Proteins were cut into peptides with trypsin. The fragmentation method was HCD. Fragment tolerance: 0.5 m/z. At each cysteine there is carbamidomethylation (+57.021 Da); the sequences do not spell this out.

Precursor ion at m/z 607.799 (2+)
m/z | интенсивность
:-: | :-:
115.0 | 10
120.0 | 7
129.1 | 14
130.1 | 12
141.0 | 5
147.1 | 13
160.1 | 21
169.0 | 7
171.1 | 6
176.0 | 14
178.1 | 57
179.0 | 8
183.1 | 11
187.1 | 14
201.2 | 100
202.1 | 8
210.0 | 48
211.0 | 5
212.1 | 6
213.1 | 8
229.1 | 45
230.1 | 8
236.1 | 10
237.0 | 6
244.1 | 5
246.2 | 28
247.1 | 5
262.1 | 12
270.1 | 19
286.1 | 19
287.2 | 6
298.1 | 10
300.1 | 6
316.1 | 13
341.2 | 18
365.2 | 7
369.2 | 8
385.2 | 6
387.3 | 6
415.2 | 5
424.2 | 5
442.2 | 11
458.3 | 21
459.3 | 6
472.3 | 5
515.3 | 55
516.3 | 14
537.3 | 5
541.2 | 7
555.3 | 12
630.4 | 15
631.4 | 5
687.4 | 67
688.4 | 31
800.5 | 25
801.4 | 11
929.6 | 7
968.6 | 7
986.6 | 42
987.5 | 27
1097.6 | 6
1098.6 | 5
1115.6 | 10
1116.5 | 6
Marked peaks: 147.1 = y1+ +K, 246.2 = y2+ +V, 458.3 = y4+ +PD, 515.3 = y5+ +G, 630.4 = y6+ +D, 687.4 = y7+ +G, 800.5 = y8+ +L, 929.6 = y9+ +E, 986.6 = y10+ +G, 1115.6 = y11+ +E, 229.1 = b2+ +VE, 286.1 = b3+ +G, 415.2 = b4+ +E, 129.1 = y1-H2O+, 968.6 = y10-H2O+, 1097.6 = y11-H2O+, 201.2 = a2+, 387.3 = a4+, 459.3 = y4+ isotope, 516.3 = y5+ isotope, 631.4 = y6+ isotope, 688.4 = y7+ isotope, 801.4 = y8+ isotope, 987.5 = y10+ isotope, 1116.5 = y11+ isotope
Proposed sequence: VEGELGDGPDVK [confident]
Elemental formula: C51H83N13O21
Calculated monoisotopic mass: 1213.5826 Da
Matched intensity: 57%
Cleavages seen: 10 of 11
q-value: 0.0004
Order taken from the database: P9-D10